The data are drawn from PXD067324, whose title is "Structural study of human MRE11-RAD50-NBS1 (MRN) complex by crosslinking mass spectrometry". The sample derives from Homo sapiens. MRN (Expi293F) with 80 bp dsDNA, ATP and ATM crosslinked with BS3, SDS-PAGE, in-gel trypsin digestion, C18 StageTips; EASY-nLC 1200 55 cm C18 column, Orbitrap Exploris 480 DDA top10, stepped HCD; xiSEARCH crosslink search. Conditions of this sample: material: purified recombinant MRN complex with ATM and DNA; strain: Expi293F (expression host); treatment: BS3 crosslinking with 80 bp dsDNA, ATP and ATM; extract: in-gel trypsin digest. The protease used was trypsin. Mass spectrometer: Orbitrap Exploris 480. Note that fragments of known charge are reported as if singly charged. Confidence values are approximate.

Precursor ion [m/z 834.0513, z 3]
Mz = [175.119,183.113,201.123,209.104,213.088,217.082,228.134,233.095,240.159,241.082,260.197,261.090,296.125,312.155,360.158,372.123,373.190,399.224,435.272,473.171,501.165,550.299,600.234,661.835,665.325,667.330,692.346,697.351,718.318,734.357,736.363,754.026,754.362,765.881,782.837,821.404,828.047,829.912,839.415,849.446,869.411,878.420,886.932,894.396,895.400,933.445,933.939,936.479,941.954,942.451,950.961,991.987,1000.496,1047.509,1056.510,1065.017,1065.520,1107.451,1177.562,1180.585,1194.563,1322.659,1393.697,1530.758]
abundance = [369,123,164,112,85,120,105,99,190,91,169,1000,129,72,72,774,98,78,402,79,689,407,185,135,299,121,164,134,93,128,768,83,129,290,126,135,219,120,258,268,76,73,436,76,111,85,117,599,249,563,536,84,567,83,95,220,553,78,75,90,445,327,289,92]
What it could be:
  [Gln->pyro-Glu]-QEMEVQNQHAKEESLADDLFR, almost certain
PTMs: cyclisation to pyroglutamate on the N-terminus
Elemental formula: C105H162N30O39S
Precursor mass error: -0.6 ppm
From protein: Nibrin (NBN, O60934)
Species: Homo sapiens
Observed mass: 2499.132 Da
Order not shown by the fragments: Q1-E2, L19-F20
Peak annotations:
y1: 175.119
SL-H2O internal: 183.113
SL internal: 201.123
HA internal: 209.104
a2: 213.088
ES internal: 217.082
VQ internal: 228.134
EM-CO internal: 233.095
b2: 241.082
EM internal: 261.090
MEV internal: 360.158
b3: 372.123
y3: 435.272
a4: 473.171
b4: 501.165
y4: 550.299
b5: 600.234
y11^2: 661.835
y5: 665.325
y12^2: 697.351
b12^2: 718.318
y6: 736.363
y19^3: 754.026
y19^3 13C: 754.362
y13^2: 765.881
b13^2: 782.837
y14-NH3^2: 821.404
p-H2O^3: 828.047
y14^2: 829.912
y7: 849.446
y15-NH3^2: 878.420
y15^2: 886.932
y8: 936.479
y16-H2O^2: 941.954
y16-NH3^2: 942.451
y16^2: 950.961
y17-NH3^2: 991.987
y17^2: 1000.496
y9-H2O: 1047.509
y18-NH3^2: 1056.510
y18^2: 1065.017
y9: 1065.520
b9: 1107.451
y10: 1194.563
y11: 1322.659
y12: 1393.697
y13: 1530.758